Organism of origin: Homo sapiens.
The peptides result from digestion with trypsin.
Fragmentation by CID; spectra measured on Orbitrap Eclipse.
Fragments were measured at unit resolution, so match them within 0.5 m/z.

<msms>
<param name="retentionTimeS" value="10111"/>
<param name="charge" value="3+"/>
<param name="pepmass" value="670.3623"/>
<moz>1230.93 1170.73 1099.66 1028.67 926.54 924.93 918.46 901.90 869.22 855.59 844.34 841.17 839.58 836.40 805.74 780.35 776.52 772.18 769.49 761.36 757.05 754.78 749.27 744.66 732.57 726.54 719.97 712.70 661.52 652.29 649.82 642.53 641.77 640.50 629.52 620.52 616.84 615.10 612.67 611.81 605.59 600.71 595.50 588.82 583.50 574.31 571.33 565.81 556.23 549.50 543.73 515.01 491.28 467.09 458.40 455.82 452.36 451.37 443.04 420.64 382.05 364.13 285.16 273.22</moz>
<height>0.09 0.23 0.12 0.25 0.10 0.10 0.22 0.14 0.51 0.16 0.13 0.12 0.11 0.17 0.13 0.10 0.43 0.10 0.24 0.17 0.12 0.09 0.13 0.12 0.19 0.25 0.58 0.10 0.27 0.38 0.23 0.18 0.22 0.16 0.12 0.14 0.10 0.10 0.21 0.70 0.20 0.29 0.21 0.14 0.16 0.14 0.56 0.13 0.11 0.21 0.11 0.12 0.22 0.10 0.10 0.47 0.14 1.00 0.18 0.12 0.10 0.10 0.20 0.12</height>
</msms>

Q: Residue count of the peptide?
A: Its length is 16 residues.

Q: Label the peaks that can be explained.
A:
b2	273.22
y1	451.37
y1 isotope	452.36
y5++	455.82
b4 or b9++	458.40
b10++	515.01
b5	571.33
y8++	583.50
y9++	611.81
b6-H2O	640.50
y11++	719.97
y3	726.54
b7-H2O	769.49
y12++	776.52
b15++	780.35
y4	839.58
b8	844.34
y14++	869.22
b10	1028.67
b11	1099.66
b12	1170.73

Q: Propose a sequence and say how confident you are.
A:
* [Acetyl]-MVGQLSEGAIAAIM[Oxidation]QK[TMTpro]: 99%

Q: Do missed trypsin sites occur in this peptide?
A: It has none.

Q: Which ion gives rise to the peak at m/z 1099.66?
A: m/z 1099.66 is assigned as b11, that is, the first 11 residues (MVGQLSEGAIA), charge 1+.

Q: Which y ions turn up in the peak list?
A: y1, y3, y4, y5, y8, y9, y11, y12 and y14.

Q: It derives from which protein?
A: Replication protein A 70 kDa DNA-binding subunit (RPA1, P27694), residues 1 to 16.